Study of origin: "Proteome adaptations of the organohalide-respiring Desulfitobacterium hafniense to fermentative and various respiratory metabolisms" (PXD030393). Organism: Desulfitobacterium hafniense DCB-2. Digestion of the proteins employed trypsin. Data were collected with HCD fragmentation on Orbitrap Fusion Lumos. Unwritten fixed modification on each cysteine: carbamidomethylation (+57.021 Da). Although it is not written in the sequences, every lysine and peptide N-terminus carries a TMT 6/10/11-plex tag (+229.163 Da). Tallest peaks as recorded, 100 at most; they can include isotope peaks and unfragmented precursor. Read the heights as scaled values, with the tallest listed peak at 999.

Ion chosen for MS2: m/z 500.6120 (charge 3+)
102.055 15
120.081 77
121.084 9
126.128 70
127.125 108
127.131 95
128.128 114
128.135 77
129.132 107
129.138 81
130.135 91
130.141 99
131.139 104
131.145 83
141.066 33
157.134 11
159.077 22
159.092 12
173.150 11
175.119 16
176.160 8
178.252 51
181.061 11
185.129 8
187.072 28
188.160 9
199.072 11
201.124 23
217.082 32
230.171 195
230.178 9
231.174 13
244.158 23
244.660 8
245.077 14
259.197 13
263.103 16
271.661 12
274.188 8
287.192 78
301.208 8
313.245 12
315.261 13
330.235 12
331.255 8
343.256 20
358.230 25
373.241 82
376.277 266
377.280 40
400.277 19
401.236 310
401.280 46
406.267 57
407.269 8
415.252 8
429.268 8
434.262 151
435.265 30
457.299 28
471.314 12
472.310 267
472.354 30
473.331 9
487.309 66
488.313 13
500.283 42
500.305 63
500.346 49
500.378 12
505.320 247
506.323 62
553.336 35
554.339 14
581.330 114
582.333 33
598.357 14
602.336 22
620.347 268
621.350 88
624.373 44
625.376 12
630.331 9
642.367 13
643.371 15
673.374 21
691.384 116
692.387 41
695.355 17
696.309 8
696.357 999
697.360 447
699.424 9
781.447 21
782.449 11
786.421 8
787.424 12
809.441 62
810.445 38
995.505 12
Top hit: GFFDIADEK
Confidence in the match: 99%
Modifications: only the fixed ones | Calculated monoisotopic mass: 1498.8073 Da | Error: +4.5 ppm | Share of listed intensity explained: 77% | Cleavages seen: 8 of 8 | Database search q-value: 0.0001 | Protein: D-lactate dehydrogenase (cytochrome) (Dhaf_3228, B8G1J4) | Residues: 803-811 | Organism: Desulfitobacterium hafniense | Order not shown by the fragments: none
Marked peaks: y1 (376.277), y2 (505.320), y3 (620.347), y4 (691.384), b1 (287.192), b2 (434.262), b3 (581.330), b4 (696.357), b5 (809.441), b7 (995.505), y2-H2O (487.309), y2-H2O(2+) (244.158), y3-H2O (602.336), y4-H2O (673.374), a1 (259.197), a2 (406.267), a3 (553.336), a5 (781.447), int IA-CO (157.134), int AD-CO (159.077), int IA (185.129), int AD (187.072), int DE-CO (217.082), int DE (245.077), int FD (263.103), Imm-E (102.055), Imm-F (120.081), tag ion (230.171), tag reporter (126.128), tag reporter (127.125), tag reporter (127.131), tag reporter (128.128), tag reporter (128.135), tag reporter (129.132), tag reporter (129.138), tag reporter (130.135), tag reporter (130.141), tag reporter (131.139), tag reporter (131.145), Imm-F isotope (121.084), tag ion isotope (231.174), y2-H2O(2+) isotope (244.660), y1 isotope (377.280), a2 isotope (407.269), b2 isotope (435.265), y2-H2O isotope (488.313), y2 isotope (506.323), a3 isotope (554.339), b3 isotope (582.333), y3 isotope (621.350), y4 isotope (692.387), b4 isotope (697.360), a5 isotope (782.449), b5 isotope (810.445)